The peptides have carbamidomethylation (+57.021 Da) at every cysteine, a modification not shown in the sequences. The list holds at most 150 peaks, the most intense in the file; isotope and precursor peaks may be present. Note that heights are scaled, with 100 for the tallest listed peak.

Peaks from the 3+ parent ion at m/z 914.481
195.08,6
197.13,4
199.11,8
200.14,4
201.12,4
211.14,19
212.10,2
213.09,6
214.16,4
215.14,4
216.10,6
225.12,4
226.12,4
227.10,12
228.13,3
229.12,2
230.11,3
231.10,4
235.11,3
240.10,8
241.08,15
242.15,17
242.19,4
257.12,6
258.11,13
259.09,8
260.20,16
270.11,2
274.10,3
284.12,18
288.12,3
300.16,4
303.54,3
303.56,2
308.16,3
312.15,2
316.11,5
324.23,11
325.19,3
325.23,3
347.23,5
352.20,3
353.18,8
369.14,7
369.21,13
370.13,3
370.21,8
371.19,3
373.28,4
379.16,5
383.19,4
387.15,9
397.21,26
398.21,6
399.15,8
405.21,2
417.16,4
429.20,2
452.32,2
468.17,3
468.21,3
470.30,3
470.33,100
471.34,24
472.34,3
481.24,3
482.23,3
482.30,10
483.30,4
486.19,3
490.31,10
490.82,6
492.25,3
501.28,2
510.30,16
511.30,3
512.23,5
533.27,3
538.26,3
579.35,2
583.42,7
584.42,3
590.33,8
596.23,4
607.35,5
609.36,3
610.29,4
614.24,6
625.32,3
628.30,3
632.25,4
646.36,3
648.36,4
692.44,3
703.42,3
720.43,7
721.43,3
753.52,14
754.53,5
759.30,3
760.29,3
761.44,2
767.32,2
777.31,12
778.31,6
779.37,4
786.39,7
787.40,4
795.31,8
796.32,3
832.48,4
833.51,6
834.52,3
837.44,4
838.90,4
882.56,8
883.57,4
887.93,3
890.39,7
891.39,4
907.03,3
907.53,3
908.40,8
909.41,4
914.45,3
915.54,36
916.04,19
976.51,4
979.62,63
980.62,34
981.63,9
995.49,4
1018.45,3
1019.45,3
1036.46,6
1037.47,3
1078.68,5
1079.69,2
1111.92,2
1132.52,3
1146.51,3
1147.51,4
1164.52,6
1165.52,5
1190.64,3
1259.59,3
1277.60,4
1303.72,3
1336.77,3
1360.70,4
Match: ETGESQYLQQLQEEVPEGLIPLLK
Match confidence: 99%
Elemental formula: C122H197N29O42 | Theoretical neutral mass: 2740.4171 Da | Explained intensity: 71% | Cleavages seen: 18 of 23 | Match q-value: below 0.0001 | Neutral mass: 2740.421 Da | Stretches of unproven order: E1-T2, S5-Q6, G18-L19, L23-K24
Fragment annotation: internal VP at 197.13, internal PE-CO at 199.11, internal EV-CO at 201.12, internal IP at 211.14, b2-H2O at 213.09, internal LQ-CO at 214.16, internal SQ at 216.10, internal PE at 227.10, internal EV at 229.12, internal QE-CO at 230.11, b2 at 231.10, internal QE-H2O at 240.10, internal EE-H2O at 241.08, internal LQ at 242.15, y2-H2O at 242.19, internal QQ at 257.12, internal QE at 258.11, internal EE at 259.09, y2 at 260.20, b3-H2O at 270.11, internal GES at 274.10, internal PEG at 284.12, b3 at 288.12, internal EGL at 300.16, internal LIP at 324.23, internal LIP M+1 at 325.23, internal LQE-H2O at 353.18, internal QEE-H2O at 369.14, internal LQQ at 370.21, internal LQE at 371.19, y3 at 373.28, internal SQY at 379.16, internal VPEG at 383.19, internal QEE at 387.15, internal PEGL at 397.21, internal PEGL M+1 at 398.21, b4-H2O at 399.15, internal QYL at 405.21, b4 at 417.16, y4-H2O at 452.32, y4 at 470.33, y4 M+1 at 471.34, y4 M+2 at 472.34, b5-H2O at 486.19, y9++ at 490.31, y9++ M+1 at 490.82, internal SQYL at 492.25, internal PEGLI at 510.30, internal PEGLI M+1 at 511.30, internal QYLQ at 533.27, y5 at 583.42, y5 M+1 at 584.42, internal PEGLIP at 607.35, b6-H2O at 614.24, b6 at 632.25, y7 at 753.52, y7 M+1 at 754.53, a7 at 767.32, b7-H2O at 777.31, b7-H2O M+1 at 778.31, b7 at 795.31, b7 M+1 at 796.32, y8 at 882.56, y8 M+1 at 883.57, b8-H2O at 890.39, b8-H2O M+1 at 891.39, b8 at 908.40, b8 M+1 at 909.41, y9 at 979.62, y9 M+1 at 980.62, y9 M+2 at 981.63, b9-H2O at 1018.45, b9-H2O M+1 at 1019.45, b9 at 1036.46, b9 M+1 at 1037.47, y10 at 1078.68, y10 M+1 at 1079.69, b10-H2O at 1146.51, b10-H2O M+1 at 1147.51, b10 at 1164.52, b10 M+1 at 1165.52, b11-H2O at 1259.59, b11 at 1277.60, y12 at 1336.77

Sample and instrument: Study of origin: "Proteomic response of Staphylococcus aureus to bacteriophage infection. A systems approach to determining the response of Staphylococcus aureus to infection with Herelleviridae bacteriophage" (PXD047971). In terms of species, the sample is from Staphylococcus aureus. Sample details: strain: SA191REV (sequence type 239); material: cells; medium: LB. Protein cleavage by trypsin. The instrument was Q Exactive HF.